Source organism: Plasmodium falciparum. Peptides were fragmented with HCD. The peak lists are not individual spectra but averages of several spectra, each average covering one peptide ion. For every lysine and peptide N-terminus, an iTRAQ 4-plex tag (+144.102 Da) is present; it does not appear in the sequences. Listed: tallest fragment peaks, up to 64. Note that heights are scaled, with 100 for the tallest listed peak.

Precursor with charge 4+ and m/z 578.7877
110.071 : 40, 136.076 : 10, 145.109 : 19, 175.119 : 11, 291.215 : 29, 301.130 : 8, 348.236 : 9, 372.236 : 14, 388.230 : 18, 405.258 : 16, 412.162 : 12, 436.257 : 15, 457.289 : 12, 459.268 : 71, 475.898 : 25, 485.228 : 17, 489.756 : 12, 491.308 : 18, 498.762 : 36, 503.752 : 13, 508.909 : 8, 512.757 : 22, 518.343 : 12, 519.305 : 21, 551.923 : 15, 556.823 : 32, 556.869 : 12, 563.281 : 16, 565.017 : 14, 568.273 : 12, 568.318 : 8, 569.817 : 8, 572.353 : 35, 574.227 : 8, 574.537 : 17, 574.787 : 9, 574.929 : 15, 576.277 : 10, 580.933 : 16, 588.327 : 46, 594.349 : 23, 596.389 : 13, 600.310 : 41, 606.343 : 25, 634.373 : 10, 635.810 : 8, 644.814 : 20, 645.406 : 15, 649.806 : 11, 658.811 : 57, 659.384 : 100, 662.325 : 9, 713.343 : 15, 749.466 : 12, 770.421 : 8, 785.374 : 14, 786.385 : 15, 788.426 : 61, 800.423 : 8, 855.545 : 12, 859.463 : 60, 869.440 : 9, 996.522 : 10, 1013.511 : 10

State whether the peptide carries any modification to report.
No, none to report.

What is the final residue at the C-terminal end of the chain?
Arginine (R).

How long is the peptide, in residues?
Peptide length = 19 residues.

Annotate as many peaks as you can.
| m/z | ion |
|---|---|
| 110.071 | immonium H |
| 136.076 | immonium Y |
| 145.109 | intact tag |
| 175.119 | y1 |
| 301.130 | internal YH |
| 372.236 | b2 |
| 388.230 | y3 |
| 459.268 | y4 |
| 475.898 | y12+++ |
| 485.228 | b11+++ |
| 489.756 | y9-H2O++ |
| 491.308 | a3 |
| 498.762 | y9++ |
| 503.752 | b8-H2O++ |
| 508.909 | b12+++ |
| 512.757 | b8++ |
| 519.305 | b3 |
| 551.923 | b13+++ |
| 568.273 | b9-H2O++ |
| 572.353 | y5 |
| 574.537 | prec-NH3++++ |
| 574.787 | prec-NH3++++ 13C |
| 580.933 | b14+++ |
| 588.327 | b4-H2O |
| 606.343 | b4 |
| 635.810 | y11-H2O++ |
| 644.814 | y11++ |
| 649.806 | b10-H2O++ |
| 658.811 | b10++ |
| 659.384 | y6 |
| 713.343 | y12++ |
| 770.421 | y7-H2O |
| 785.374 | y14++ |
| 788.426 | y7 |
| 800.423 | b6 |
| 859.463 | y8 |
| 869.440 | b7-H2O |
| 996.522 | y9 |

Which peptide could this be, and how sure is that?
LNFSHGSHEYHAESIANVR, probability 0.99